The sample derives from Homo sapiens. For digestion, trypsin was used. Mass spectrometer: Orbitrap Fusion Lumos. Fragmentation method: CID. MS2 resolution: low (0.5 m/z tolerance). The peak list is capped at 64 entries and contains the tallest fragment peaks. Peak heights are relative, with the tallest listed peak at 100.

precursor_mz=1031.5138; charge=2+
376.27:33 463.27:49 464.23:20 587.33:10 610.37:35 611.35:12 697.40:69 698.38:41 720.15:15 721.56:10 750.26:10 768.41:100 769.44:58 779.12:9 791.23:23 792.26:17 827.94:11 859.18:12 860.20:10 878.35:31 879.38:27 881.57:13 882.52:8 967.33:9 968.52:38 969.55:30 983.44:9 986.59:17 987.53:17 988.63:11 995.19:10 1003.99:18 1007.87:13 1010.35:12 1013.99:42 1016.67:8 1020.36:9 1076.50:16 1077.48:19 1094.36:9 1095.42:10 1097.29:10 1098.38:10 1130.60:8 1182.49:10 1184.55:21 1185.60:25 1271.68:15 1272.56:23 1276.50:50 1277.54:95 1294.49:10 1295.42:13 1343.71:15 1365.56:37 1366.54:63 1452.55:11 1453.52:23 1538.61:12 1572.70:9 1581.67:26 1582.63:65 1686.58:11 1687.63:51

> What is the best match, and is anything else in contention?
(ac)-SFLTNDASSESIASFSK(tmt)
Chance of being right: 0.99

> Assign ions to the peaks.
376.27 = y1 | 463.27 = y2 | 464.23 = y2 M+1 | 587.33 = b5-H2O | 610.37 = y3 | 611.35 = y3 M+1 | 697.40 = y4 | 698.38 = y4 M+1 | 720.15 = b6 | 768.41 = y5 | 769.44 = y5 M+1 | 791.23 = b7 | 878.35 = b8 | 881.57 = y6 | 882.52 = y6 M+1 | 968.52 = y7 | 969.55 = y7 M+1 | 1076.50 = b10-H2O | 1077.48 = b10-NH3 | 1094.36 = b10 | 1184.55 = y9 | 1271.68 = y10 | 1276.50 = b12-H2O | 1277.54 = b12-NH3 | 1294.49 = b12 | 1365.56 = b13 | 1452.55 = b14 | 1581.67 = b15-H2O | 1582.63 = b15-NH3 | 1686.58 = b16